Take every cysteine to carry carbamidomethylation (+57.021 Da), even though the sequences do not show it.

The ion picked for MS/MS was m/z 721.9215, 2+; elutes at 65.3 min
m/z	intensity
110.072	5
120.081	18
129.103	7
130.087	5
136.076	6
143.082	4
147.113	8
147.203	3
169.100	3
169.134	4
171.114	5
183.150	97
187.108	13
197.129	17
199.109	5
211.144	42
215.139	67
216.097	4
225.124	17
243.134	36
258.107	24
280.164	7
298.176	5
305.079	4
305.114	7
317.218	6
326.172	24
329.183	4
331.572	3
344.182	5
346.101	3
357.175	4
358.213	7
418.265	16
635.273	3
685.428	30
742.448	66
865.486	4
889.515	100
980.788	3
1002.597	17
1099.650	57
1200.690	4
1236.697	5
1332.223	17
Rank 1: ELTPIFGPGLTGLK
Certainty: almost certain
PTMs: none
Molecular formula: C68H111N15O19
Calculated mass: 1441.8181 Da
Precursor error: +7.2 ppm
Explained intensity: 81%
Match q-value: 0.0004
Species: Sordaria macrospora
Order taken from the database: E1-L2, P8-L10, G12-L13
Matched peaks:
m/z 120.081: imm. F
m/z 129.103: y1-H2O
m/z 130.087: y1-NH3
m/z 147.113: y1
m/z 171.114: GL internal
m/z 183.150: PI-CO internal
m/z 199.109: TP internal
m/z 211.144: PI internal
m/z 215.139: a2
m/z 225.124: b2-H2O
m/z 243.134: b2
m/z 317.218: y3
m/z 326.172: b3-H2O
m/z 329.183: GLTG internal
m/z 344.182: b3
m/z 358.213: PIF internal
m/z 418.265: y4
m/z 685.428: y7
m/z 742.448: y8
m/z 889.515: y9
m/z 1002.597: y10
m/z 1099.650: y11
m/z 1200.690: y12

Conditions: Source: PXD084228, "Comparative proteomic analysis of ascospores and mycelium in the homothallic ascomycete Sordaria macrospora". The sample derives from Sordaria macrospora. Digestion enzyme: trypsin. The spectra come from Q Exactive HF, and fragmentation was by HCD.